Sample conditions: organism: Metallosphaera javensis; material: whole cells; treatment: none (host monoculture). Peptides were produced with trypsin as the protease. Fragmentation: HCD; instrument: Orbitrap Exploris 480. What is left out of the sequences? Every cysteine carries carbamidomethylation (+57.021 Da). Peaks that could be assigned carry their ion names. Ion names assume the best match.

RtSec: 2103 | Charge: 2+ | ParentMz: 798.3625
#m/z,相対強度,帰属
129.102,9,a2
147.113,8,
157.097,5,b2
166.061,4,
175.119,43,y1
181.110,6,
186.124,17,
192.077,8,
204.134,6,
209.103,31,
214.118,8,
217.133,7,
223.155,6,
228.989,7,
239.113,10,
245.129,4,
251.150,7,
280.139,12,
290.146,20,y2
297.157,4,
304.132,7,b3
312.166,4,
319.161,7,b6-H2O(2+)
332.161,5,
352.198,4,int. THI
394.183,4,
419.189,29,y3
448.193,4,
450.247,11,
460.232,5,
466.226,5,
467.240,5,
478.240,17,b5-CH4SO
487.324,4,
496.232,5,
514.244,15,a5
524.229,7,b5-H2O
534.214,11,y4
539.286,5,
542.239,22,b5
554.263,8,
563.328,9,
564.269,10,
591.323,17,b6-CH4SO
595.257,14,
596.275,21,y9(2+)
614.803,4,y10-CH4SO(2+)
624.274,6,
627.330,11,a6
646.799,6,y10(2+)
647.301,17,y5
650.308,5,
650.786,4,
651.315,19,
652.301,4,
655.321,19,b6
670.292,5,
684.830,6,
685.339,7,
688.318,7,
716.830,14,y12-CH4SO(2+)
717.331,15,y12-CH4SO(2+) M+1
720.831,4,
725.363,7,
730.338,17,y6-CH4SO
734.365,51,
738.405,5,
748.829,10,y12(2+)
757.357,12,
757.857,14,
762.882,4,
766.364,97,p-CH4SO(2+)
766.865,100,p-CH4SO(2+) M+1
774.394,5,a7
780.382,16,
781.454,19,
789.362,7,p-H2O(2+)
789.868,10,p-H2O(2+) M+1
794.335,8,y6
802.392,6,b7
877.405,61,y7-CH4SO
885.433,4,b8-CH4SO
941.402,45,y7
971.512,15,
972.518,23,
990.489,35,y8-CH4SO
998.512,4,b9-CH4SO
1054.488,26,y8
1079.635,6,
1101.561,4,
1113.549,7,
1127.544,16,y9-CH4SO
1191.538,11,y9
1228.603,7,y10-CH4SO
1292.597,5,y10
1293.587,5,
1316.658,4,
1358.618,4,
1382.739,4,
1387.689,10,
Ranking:
#1 VGM(+15.99)THIFM(+15.99)IDEDR, probability 0.99
Modifications: oxidation on M3 and oxidation on M8; Chemical formula: C67H106N18O23S2; Error: -1.0 ppm; Bond coverage: 12 of 12; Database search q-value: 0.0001; Observed mass: 1594.710 Da; Order not shown by the fragments: none